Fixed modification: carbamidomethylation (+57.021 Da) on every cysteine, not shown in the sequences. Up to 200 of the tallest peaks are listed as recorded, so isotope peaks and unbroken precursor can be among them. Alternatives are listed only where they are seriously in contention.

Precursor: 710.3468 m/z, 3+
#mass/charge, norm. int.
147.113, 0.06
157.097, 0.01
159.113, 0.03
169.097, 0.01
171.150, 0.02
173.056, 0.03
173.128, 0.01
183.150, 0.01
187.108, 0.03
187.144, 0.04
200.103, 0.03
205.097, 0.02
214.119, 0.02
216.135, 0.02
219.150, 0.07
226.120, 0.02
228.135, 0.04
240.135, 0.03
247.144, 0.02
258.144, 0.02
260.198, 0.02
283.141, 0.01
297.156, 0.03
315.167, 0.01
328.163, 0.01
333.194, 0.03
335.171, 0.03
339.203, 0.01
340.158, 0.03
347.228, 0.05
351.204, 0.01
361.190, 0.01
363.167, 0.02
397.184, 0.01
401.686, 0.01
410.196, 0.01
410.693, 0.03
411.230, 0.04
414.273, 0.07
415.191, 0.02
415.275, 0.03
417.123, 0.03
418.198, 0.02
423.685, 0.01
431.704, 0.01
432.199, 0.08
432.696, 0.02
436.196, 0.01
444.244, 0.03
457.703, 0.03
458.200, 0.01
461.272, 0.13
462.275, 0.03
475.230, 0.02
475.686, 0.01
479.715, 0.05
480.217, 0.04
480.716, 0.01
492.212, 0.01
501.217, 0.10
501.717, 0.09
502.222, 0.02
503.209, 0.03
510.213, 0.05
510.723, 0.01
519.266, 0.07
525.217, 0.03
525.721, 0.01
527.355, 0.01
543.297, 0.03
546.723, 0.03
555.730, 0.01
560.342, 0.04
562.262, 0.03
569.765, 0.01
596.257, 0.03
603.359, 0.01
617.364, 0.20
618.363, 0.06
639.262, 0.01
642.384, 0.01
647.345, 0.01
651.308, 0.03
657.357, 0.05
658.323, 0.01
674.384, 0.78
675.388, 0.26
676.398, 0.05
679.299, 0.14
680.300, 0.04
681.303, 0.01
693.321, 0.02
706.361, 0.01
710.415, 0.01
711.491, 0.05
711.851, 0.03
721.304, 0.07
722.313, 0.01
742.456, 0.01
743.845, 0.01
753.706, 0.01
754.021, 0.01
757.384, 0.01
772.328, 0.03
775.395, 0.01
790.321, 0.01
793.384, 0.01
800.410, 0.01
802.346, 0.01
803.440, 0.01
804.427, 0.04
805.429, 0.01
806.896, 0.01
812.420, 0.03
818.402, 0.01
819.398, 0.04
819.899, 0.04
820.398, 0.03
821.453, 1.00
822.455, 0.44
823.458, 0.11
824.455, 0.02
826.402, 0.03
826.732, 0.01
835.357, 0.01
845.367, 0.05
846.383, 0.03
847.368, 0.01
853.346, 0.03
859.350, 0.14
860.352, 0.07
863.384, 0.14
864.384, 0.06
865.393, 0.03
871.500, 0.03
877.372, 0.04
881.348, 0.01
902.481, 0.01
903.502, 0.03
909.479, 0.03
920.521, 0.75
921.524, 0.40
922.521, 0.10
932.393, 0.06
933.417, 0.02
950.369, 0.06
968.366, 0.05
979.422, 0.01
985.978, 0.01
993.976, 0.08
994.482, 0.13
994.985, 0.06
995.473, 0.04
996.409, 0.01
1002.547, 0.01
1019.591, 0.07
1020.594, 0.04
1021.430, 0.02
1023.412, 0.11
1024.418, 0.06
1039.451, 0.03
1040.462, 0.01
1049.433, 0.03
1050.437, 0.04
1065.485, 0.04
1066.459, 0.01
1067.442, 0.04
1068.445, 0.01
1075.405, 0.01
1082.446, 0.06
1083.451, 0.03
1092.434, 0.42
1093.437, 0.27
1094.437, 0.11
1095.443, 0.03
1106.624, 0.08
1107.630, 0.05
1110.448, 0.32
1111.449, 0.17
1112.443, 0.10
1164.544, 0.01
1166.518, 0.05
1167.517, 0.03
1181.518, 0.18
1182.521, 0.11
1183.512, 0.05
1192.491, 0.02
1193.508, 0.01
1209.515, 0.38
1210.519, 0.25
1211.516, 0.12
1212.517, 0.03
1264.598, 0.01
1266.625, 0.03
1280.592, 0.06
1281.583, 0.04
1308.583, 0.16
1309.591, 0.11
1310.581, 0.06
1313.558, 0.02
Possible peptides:
1. [Carbamyl]-VGYRCPSCSVVFGGVNSIK	99%
Mods: carbamylation on the N-terminus; Monoisotopic mass: 2128.0194 Da; Precursor error: -0.4 ppm; Matched intensity: 75%; Backbone bonds with an ion: 17 of 18; Organism: Homo sapiens
Peaks accounted for:
147.11  y1
260.20  y2
347.23  y3
461.27  y4
560.34  y5
617.36  y6
674.38  y7
821.45  y8
411.23  y8++
920.52  y9
1019.59  y10
1106.62  y11
993.98  y18++
200.10  b2
363.17  b3
519.27  b4
679.30  b5
863.38  b7
432.20  b7++
1023.41  b8
1110.45  b9
555.73  b9++
1209.52  b10
1308.58  b11
444.24  y4-NH3
657.36  y7-NH3
803.44  y8-H2O
804.43  y8-NH3
903.50  y9-NH3
845.37  b7-H2O
423.69  b7-NH3++
503.21  b8-H2O++
1092.43  b9-H2O
546.72  b9-H2O++
1192.49  b10-NH3
596.26  b10-H2O++
335.17  a3
651.31  a5
1082.45  a9
1181.52  a10
1280.59  a11
157.10  GV internal
159.11  SV-CO internal
169.10  SV-H2O internal
187.11  SV internal
205.10  FG internal
214.12  VN internal
219.15  VF-CO internal
247.14  VF internal
297.16  NSI-H2O internal
315.17  NSI internal
328.16  GGVN internal
361.19  VFGG internal
462.28  y4 isotope
618.36  y6 isotope
675.39  y7 isotope
680.30  b5 isotope
681.30  b5 2nd isotope
805.43  y8-NH3 isotope
822.46  y8 isotope
823.46  y8 2nd isotope
824.46  y8 3rd isotope
864.38  b7 isotope
865.39  b7 2nd isotope
921.52  y9 isotope
922.52  y9 2nd isotope
994.48  y18++ isotope
994.99  y18++ 2nd isotope
1020.59  y10 isotope
1024.42  b8 isotope
1083.45  a9 isotope
1093.44  b9-H2O isotope
1094.44  b9-H2O 2nd isotope
1095.44  b9-H2O 3rd isotope
1107.63  y11 isotope
1111.45  b9 isotope
1112.44  b9 2nd isotope
1182.52  a10 isotope
1210.52  b10 isotope
1211.52  b10 2nd isotope
1212.52  b10 3rd isotope
1309.59  b11 isotope

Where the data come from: Source species: Homo sapiens. Experimental condition: strain: U2OS; treatment: untreated; time: 0 h; extract: His10-SUMO-2 conjugate purification (denaturing). Proteins were proteolysed with trypsin. Fragment ions were generated by HCD.